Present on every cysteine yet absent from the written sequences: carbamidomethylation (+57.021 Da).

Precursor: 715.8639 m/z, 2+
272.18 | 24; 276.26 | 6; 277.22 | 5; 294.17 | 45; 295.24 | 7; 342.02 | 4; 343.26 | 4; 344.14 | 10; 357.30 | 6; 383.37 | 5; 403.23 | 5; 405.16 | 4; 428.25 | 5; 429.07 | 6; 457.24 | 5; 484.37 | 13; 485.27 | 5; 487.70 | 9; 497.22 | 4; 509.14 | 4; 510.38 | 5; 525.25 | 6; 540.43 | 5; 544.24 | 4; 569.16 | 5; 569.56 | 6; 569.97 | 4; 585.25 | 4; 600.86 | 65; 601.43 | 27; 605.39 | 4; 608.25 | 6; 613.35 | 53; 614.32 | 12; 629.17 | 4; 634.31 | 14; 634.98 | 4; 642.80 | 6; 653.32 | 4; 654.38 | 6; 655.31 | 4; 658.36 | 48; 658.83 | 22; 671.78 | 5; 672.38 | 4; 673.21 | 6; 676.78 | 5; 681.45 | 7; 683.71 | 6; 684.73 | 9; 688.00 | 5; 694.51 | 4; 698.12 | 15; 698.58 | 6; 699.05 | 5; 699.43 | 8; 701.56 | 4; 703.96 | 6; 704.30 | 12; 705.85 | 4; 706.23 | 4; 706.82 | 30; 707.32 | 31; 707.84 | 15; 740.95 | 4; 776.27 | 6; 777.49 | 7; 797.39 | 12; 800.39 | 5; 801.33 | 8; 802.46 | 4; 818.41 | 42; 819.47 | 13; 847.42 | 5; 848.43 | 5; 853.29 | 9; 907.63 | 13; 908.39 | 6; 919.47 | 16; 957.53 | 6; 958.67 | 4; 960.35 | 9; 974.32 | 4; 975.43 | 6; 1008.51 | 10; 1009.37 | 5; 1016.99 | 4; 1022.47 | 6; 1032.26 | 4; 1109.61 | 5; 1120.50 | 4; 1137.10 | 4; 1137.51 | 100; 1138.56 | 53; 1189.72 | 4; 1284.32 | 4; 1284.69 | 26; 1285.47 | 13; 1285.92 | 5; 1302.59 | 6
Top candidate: DDILRPSPNEFK (0.99)
Chemical formula: C63H99N17O21
Calculated monoisotopic mass: 1429.7201 Da
Error: -4.8 ppm
Intensity explained: 55%
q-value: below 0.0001
Measured neutral mass: 1429.713 Da
Stretches of unproven order: P6-S7, P8-N9
Fragment matches: 276.26: y2-H2O | 294.17: y2 | 344.14: b3 | 405.16: y3-H2O | 457.24: b4 | 487.70: y8++ | 585.25: a5 | 600.86: y10++ | 613.35: b5 | 614.32: b5 iso1 | 634.31: y5 | 658.36: y11++ | 704.30: y6-NH3 | 707.32: prec-H2O++ | 797.39: b7 | 800.39: y7-H2O | 801.33: y7-NH3 | 802.46: y7-NH3 iso1 | 818.41: y7 | 819.47: y7 iso1 | 957.53: y8-NH3 | 958.67: y8-NH3 iso1 | 1008.51: b9 | 1009.37: b9 iso1 | 1120.50: b10-NH3 | 1137.51: b10 | 1138.56: b10 iso1 | 1284.69: b11

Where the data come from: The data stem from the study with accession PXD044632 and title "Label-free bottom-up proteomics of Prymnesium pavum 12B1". Material from Prymnesium parvum was analysed. Sample details: strain: 12B1; material: lyophilized cell pellet; extract: tryptic peptides (urea/SDS lysate). The proteins had been digested by trypsin. Run on Orbitrap Fusion, fragmented with CID. Fragments were measured at unit resolution, so match them within 0.5 m/z.